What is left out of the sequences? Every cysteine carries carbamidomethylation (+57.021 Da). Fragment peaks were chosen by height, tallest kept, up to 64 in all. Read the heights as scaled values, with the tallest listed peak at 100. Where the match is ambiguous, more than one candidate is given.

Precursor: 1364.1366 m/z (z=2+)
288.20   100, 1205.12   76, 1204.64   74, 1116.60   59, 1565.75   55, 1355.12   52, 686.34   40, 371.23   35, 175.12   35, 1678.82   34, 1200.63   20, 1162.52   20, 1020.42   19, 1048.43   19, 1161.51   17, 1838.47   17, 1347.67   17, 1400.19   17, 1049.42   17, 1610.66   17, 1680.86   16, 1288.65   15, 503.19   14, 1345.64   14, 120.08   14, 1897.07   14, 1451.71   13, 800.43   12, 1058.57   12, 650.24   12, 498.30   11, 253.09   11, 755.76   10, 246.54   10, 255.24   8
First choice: YSHDFNFHINYGDLGFLGPEDLR as its M+1 isotope
Probability: 90%
Elemental formula: C126H172N32O37
Monoisotopic mass: 2725.2561 Da
Explained intensity: 58%
Species: Homo sapiens
Precursor neutral mass: 2726.259 Da (M+1 peak)
Order taken from the database: Y1-D4, F5-H8, G12-D13, L14-L17, G18-E20
Annotation:
imm F 120.08
y1 175.12
internal HD 253.09
y2 288.20
b4 503.19
y6 686.34
a8 1020.42
b8 1048.43
y10 1116.60
b9 1161.51
b20++ 1162.52
y12 1288.65
precursor-NH3++ 1355.12
y13 1451.71
y14 1565.75
b13 1610.66
y15 1678.82

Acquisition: The sample derives from Homo sapiens. Digestion was done with trypsin. These are HCD spectra.